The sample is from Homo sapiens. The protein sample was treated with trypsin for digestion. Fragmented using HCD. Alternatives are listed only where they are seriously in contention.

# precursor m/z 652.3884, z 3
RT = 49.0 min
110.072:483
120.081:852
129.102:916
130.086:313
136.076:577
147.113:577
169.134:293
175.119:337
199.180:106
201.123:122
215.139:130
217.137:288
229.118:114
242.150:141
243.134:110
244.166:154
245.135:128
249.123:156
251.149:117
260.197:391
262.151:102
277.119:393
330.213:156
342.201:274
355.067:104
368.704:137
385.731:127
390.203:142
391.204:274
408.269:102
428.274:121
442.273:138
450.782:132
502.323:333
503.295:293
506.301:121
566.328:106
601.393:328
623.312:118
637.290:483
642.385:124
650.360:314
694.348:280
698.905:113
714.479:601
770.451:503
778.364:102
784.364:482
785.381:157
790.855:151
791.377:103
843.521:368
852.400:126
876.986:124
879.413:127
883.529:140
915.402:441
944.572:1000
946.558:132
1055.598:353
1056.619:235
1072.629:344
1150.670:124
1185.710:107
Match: KKISNAQLQTELVEILK [0.99]
Modified residues: none | Monoisotopic mass: 1954.1463 Da | Precursor mass error: -1.5 ppm | Bonds covered: 10 of 16 | From protein: Cullin-5 (CUL5, Q93034) | Location: 727-743 | Measured neutral mass: 1954.143 Da | Order taken from the database: I3-Q7, E14-I15
Peak annotations:
mz,ion
147.113,y1
260.197,y2
502.323,y4
601.393,y5
714.479,y6
843.521,y7
944.572,y8
1072.629,y9
1185.710,y10
129.102,b2²⁺
770.451,b7
385.731,b7²⁺
883.529,b8
442.273,b8²⁺
506.301,b9²⁺
130.086,y1-NH3
1055.598,y9-NH3
201.123,int. IS
215.139,int. EL-CO
229.118,int. VE
242.150,int. QL
243.134,int. EL
342.201,int. ELV